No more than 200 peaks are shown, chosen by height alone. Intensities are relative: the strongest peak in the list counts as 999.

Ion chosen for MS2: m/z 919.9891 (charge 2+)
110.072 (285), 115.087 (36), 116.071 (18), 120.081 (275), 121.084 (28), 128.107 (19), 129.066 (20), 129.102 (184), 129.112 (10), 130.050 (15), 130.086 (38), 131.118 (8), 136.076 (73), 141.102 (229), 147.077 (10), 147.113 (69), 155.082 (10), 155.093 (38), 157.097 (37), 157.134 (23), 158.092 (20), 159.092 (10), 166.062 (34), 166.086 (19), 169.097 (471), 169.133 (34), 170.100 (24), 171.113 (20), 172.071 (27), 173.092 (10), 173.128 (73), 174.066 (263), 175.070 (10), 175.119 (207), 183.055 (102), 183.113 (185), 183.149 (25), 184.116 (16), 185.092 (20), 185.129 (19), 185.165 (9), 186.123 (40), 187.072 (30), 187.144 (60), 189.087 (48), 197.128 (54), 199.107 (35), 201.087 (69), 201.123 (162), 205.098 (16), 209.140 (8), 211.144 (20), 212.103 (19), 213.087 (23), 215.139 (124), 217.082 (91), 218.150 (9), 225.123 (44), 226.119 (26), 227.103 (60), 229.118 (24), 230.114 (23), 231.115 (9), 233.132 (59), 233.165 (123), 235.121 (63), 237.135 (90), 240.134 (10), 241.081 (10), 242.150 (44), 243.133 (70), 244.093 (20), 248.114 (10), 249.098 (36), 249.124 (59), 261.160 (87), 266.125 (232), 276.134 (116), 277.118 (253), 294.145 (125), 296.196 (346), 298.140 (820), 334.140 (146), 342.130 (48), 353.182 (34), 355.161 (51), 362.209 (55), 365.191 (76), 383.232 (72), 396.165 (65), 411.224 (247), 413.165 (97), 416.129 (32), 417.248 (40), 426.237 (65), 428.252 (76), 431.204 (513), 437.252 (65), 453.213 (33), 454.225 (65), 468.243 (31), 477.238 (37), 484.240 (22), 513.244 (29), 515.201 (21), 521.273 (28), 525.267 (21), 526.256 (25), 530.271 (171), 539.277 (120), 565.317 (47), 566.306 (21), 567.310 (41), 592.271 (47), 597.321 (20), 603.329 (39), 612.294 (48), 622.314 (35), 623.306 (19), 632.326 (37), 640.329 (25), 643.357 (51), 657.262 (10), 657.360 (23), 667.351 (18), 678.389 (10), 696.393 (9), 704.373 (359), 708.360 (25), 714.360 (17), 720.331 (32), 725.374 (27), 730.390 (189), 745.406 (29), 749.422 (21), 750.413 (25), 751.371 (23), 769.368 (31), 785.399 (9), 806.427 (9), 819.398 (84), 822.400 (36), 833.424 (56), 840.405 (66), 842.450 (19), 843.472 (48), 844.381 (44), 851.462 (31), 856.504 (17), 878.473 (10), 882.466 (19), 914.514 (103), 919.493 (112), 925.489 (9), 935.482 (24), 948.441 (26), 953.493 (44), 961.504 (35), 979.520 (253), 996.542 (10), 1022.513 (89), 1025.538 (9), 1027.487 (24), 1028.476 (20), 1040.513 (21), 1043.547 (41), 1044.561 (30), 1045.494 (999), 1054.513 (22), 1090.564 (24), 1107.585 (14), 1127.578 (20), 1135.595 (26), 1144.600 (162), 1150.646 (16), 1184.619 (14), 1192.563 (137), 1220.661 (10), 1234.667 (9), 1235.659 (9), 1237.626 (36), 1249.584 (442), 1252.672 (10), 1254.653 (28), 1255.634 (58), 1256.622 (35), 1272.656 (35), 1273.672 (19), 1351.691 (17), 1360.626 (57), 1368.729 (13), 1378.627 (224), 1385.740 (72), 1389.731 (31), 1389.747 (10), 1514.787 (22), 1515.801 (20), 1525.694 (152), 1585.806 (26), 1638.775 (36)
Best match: GVPAELQTEAISIVHQF
Match confidence: high
Calculated mass: 1837.9574 Da
Error: +3.4 ppm
Bonds covered: 15 of 16
Measured neutral mass: 1837.964 Da
Specificity: one end was not made by the enzyme
Order taken from the database: G1-V2
Matched peaks:
* 110.07 = imm. H
* 120.08 = imm. F
* 121.08 = imm. F 13C
* 129.10 = a2
* 157.10 = b2
* 166.09 = y1
* 276.13 = y2-H2O
* 277.12 = y2-NH3
* 294.15 = y2
* 298.14 = PAE internal
* 365.19 = VHQ internal
* 411.22 = PAEL internal
* 426.24 = a5
* 431.20 = y3
* 437.25 = SIVH internal
* 454.23 = b5
* 513.24 = y4-NH3
* 530.27 = y4
* 567.31 = b6
* 640.33 = PAELQT internal
* 643.36 = y5
* 730.39 = y6
* 833.42 = y15-NH3++
* 843.47 = y7
* 882.47 = y16-H2O++
* 914.51 = y8
* 1025.54 = y9-H2O
* 1043.55 = y9
* 1127.58 = y10-NH3
* 1144.60 = y10
* 1254.65 = y11-H2O
* 1255.63 = y11-NH3
* 1272.66 = y11
* 1368.73 = y12-NH3
* 1385.74 = y12
* 1514.79 = y13
* 1515.80 = y13 13C
* 1585.81 = y14

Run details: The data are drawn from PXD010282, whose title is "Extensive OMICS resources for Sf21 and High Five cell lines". The study's record names Spodoptera frugiperda and Trichoplusia ni. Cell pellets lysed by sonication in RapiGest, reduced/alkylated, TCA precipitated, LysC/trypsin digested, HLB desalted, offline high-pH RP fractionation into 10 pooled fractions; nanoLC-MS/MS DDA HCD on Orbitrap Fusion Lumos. Proteins were subjected to digestion with trypsin. Processing: isotope clusters collapsed and converted to charge 1; other peaks left as measured.